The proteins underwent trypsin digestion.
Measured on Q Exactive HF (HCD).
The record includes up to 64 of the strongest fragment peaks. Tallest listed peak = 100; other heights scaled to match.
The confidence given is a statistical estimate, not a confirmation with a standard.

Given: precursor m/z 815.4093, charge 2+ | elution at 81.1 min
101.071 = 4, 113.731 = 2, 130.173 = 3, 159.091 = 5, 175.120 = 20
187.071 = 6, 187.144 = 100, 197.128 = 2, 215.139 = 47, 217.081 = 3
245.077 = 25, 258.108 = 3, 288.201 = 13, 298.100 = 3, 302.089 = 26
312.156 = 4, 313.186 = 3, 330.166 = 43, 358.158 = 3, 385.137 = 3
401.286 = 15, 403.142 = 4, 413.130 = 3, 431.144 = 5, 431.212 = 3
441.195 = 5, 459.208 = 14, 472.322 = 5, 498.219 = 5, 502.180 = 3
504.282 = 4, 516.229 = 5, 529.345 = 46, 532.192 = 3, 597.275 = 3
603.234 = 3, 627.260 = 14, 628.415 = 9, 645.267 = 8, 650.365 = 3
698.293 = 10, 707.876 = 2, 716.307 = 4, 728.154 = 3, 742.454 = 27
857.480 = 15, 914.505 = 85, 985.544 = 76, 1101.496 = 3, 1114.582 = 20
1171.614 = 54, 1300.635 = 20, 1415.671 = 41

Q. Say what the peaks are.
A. y1 at 175.12; y2 at 288.20; y3 at 401.29; y4 at 472.32; y5 at 529.35; y6 at 628.42; y7 at 742.45; y8 at 857.48; y9 at 914.51; y10 at 985.54; y11 at 1114.58; y12 at 1171.61; y13 at 1300.64; y14 at 1415.67; b2 at 215.14; b3 at 330.17; b4 at 459.21; b5 at 516.23; b6 at 645.27; b7 at 716.31; b2-H2O at 197.13; b3-H2O at 312.16; b4-H2O at 441.20; b5-H2O at 498.22; b6-H2O at 627.26; b7-H2O at 698.29; a2 at 187.14; a4 at 431.21; int(EG) at 187.07; int(DE-CO) at 217.08; int(DE) at 245.08; int(GEA) at 258.11; int(LDE) at 358.16

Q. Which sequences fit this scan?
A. {"TLDEGEAGDNVGALLR": "99%"}

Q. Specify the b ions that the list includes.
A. b2, b3, b4, b5, b6 and b7.

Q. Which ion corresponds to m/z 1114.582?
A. m/z: 1114.582 | Ion: y11 | Description: the last 11 residues (EAGDNVGALLR), charge 1+